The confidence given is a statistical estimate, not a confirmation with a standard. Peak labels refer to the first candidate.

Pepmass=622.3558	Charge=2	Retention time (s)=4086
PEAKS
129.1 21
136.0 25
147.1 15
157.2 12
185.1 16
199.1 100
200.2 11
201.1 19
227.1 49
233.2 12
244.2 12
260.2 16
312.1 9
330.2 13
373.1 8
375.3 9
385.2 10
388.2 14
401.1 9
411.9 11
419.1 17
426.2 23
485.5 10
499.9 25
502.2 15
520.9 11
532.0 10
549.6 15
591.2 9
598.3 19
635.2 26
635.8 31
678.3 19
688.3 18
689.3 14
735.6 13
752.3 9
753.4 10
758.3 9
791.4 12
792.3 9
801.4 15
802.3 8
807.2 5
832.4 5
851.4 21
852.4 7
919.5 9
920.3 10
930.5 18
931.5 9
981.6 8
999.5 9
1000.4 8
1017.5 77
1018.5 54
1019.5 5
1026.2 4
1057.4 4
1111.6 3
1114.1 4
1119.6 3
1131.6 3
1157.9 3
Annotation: a2 = 199.1 | y9 = 1017.5 | y9 isotope = 1018.5 | b2 = 227.1 | y1-18 = 129.1 | y6 = 688.3 | y8 = 930.5 | y2 = 260.2 | y7 = 801.4 | y1 = 147.1 | y5 = 502.2 | y4 = 388.2 | y8 isotope = 931.5 | y7^2 = 401.1 | y9-18 = 999.5 | y7 isotope = 802.3
Likeliest peptide: LISELWNAGIK
Posterior probability: 99%
Runners-up: nothing close
PTMs: none
Molecular formula: C58H94N14O16
Calculated mass: 1242.6972 Da
Precursor error: -0.1 ppm
Share of listed intensity explained: 44%
Backbone bonds with an ion: 8 of 10
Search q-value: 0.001
Observed mass: 1242.697 Da
Stretches of unproven order: A8-G9

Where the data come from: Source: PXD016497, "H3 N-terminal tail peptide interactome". The sample originates from Xenopus laevis. Streptavidin beads carrying biotinylated H3.3 tail peptides incubated with interphase or mitotic egg extracts, washed, on-bead trypsin/LysC digestion, C18 StageTip desalting; RSLCnano nanoLC coupled to an Orbitrap Fusion Tribrid; Sequest HF search (Proteome Discoverer). Conditions of this sample: material: egg extract; extract: biotinylated H3.3 N-terminal tail peptide pull-down, streptavidin beads. For digestion, trypsin was used. Fragmented by HCD. Fragment m/z values are accurate only to about 0.5.